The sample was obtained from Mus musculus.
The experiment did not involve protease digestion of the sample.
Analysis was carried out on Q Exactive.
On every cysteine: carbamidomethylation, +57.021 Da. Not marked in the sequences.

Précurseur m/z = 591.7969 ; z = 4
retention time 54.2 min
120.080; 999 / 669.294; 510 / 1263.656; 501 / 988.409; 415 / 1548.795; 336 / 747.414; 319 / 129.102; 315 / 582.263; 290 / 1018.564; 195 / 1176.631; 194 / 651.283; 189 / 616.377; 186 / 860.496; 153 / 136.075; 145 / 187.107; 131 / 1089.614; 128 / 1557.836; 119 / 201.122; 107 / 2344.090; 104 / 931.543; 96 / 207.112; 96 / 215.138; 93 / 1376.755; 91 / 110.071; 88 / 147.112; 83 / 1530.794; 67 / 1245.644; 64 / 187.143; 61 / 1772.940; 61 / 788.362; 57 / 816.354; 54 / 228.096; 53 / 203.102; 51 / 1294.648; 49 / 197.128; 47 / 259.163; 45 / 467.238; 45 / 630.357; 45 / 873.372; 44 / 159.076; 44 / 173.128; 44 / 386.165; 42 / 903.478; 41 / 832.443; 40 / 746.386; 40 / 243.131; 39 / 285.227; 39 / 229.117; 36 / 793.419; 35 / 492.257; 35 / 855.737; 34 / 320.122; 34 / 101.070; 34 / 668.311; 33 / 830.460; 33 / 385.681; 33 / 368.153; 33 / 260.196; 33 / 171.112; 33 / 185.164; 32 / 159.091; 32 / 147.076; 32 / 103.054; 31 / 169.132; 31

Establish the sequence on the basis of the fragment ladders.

The precursor, m/z 591.7969 with charge state 4+, has neutral mass 2363.158 Da.

y series (read from the C-terminus; start 19.018, water plus a proton):
y1 147.112: +128.094 = K
y 616.377: +469.265 = a stretch that the mass alone does not identify
y 747.414: +131.037 = M
y 860.496: +113.082 = L/I
y 931.543: +71.047 = A
y 1018.564: +87.021 = S
y 1089.614: +71.050 = A
y 1176.631: +87.017 = S
y 1263.656: +87.025 = S
y 1376.755: +113.099 = L/I
y 1548.795: +172.040 = a gap that fits D + G (order open)
Last y ion to whole peptide (MH+): 815.37 = a stretch that the mass alone does not identify

b series, N-terminal residue first, counted from a proton (1.007):
b 467.238: +466.231 = a stretch that the mass alone does not identify
b 582.263: +115.025 = D
b 669.294: +87.031 = S
b 816.354: +147.060 = F
b 873.372: +57.018 = G
b 988.409: +115.037 = D

What the steps support is <gap 466.231>DSFGDLSSASALM<gap 469.265>K; they leave the rest open. I and L are not distinguished.

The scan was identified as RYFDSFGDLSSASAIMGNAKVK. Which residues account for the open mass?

RYF weighs 466.233, for the gap of 466.231.
GNAKV weighs 469.265, for the gap of 469.265.
Peptide mass: 2363.158 Da (calculated).

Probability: 0.99
Ion assignments:
147.112: y1
616.377: y6
747.414: y7
860.496: y8
931.543: y9
1018.564: y10
1089.614: y11
1176.631: y12
1263.656: y13
1376.755: y14
746.386: y15 2+
1548.795: y16
467.238: b3
582.263: b4
669.294: b5
816.354: b6
873.372: b7
988.409: b8
129.102: y1-H2O
1245.644: y13-H2O
1530.794: y16-H2O
651.283: b5-H2O
788.362: a6
159.076: internal-SA
173.128: internal-LS-CO
201.122: internal-LS
229.117: internal-DL
320.122: internal-FGD
120.080: imm F
136.075: imm Y